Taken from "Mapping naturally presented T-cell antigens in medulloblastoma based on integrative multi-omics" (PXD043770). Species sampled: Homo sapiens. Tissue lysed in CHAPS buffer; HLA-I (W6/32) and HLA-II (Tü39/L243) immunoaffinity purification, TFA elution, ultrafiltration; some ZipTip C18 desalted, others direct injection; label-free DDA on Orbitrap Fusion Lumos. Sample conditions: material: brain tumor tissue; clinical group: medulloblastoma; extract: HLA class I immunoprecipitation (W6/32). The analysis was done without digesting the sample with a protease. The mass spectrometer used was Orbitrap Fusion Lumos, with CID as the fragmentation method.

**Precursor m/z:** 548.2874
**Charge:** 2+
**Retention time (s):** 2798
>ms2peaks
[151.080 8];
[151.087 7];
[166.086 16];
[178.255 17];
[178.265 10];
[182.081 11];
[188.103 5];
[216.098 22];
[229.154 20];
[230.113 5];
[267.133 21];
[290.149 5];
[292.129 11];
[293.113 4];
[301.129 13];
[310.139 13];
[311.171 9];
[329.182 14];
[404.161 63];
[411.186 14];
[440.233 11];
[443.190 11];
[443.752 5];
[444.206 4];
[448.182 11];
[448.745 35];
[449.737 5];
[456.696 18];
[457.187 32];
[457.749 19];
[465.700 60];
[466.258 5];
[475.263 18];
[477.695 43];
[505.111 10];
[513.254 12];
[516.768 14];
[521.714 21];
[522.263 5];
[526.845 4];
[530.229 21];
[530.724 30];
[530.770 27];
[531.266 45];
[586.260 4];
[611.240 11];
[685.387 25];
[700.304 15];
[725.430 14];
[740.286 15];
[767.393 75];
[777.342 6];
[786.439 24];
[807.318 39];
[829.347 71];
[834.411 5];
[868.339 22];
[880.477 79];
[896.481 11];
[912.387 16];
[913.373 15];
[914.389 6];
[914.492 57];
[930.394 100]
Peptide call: NTLDDKKVY
How sure: high
Alternatives: nothing close
Modified residues: none; Chemical formula: C48H78N12O17; Precursor error: -0.5 ppm; Backbone bonds with an ion: 4 of 8; Protein: Coiled-coil domain-containing protein 93 (CCDC93, Q567U6); Protein positions: 523-531; Taxon: Homo sapiens; Stretches of unproven order: N1-T2, D5-V8
Fragment matches: y1 182.081; a2 188.103; b2 216.098; b3-18 311.171; b3 329.182; b4 444.206; b8-18^2+ 448.745; b8^2+ 457.749; y6 767.393; y7 880.477; b8-18 896.481; b8 914.492
Likely co-fragmented peptide: YHGDLNETF (2+), giving y1 166.086; y2 267.133; b2 301.129; b5 586.260; b6 700.304; b7 829.347; b8 930.394